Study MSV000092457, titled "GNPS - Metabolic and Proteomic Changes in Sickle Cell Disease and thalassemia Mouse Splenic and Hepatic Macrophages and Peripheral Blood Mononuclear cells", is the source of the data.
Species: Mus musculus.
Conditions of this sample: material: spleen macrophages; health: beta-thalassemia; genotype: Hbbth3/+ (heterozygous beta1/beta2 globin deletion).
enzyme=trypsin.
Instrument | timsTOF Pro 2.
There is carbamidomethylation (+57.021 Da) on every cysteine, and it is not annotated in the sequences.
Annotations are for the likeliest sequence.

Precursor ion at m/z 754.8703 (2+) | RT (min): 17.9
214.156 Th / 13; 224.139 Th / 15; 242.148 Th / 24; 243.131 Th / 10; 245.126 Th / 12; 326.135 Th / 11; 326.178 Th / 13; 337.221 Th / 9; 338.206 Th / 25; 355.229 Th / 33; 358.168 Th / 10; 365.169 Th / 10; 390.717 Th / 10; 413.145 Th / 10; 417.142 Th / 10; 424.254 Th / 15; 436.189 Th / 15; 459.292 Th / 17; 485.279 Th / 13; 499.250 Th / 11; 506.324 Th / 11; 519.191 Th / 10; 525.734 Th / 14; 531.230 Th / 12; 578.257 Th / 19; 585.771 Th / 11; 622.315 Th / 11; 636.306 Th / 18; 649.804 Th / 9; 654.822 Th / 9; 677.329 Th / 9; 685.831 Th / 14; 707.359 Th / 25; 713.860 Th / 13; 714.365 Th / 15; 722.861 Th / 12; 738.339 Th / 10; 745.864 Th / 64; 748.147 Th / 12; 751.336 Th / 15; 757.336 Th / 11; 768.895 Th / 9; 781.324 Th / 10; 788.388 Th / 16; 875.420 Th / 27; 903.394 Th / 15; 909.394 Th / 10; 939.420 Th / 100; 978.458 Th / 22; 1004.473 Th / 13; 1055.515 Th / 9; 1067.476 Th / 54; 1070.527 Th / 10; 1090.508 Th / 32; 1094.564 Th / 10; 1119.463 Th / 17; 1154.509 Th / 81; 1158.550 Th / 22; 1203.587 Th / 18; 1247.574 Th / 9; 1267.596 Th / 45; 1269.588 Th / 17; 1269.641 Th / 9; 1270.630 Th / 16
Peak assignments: 214.156 [a2], 224.139 [b2-18], 242.148 [b2], 337.221 [b3-18], 338.206 [b3-17], 355.229 [b3], 424.254 [b4-18], 436.189 [y3], 485.279 [y4-64], 525.734 [y9-17^2+], 636.306 [y5], 745.864 [precursor-18^2+], 751.336 [y6], 788.388 [y7-64], 875.420 [y8-64], 939.420 [y8], 1055.515 [b10-18], 1067.476 [y9], 1090.508 [y10-64], 1154.509 [y10], 1203.587 [y11-64], 1267.596 [y11]
Rank 1: QILSQSTDSLNM[Oxidation]R
Match confidence: 0.99
Share of listed intensity explained: 55%
Bonds covered: 7 of 12
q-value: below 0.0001
Source protein: Rho guanine nucleotide exchange factor 2 (Arhgef2, Q60875)
Organism: Mus musculus
Precursor neutral mass: 1507.726 Da
Residues whose order the peaks leave open: Q1-I2, S6-T7, S9-L10, N11-R13